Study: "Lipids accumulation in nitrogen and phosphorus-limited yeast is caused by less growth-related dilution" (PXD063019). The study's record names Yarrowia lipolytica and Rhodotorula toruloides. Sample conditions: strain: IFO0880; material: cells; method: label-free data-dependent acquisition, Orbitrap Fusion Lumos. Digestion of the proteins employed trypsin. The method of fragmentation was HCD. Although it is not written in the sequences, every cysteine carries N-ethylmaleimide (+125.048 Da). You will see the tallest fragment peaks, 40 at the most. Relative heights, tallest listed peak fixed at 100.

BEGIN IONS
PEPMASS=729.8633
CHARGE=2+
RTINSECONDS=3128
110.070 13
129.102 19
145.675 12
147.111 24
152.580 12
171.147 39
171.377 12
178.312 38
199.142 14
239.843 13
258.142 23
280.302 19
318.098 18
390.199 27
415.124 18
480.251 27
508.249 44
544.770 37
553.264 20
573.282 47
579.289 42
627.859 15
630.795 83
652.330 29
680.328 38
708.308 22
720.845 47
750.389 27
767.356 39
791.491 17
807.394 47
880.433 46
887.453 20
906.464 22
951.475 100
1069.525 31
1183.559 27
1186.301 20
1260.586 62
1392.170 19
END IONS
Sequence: VVDGHAIDVYNEK (confident, 99%)
PTMs: none
Error: -2.1 ppm
Intensity explained: 73%
Cleavage: one end was not made by the enzyme
Labelled peaks: 147.111 -> y1; 390.199 -> y3; 553.264 -> y4; 652.330 -> y5; 767.356 -> y6; 880.433 -> y7; 951.475 -> y8; 544.770 -> y9++; 573.282 -> y10++; 1260.586 -> y11; 630.795 -> y11++; 680.328 -> y12++; 199.142 -> b2; 508.249 -> b5; 579.289 -> b6; 807.394 -> b8; 906.464 -> b9; 1069.525 -> b10; 1183.559 -> b11; 129.102 -> y1-H2O; 258.142 -> y2-H2O; 171.147 -> a2; 480.251 -> a5; 110.070 -> imm(H)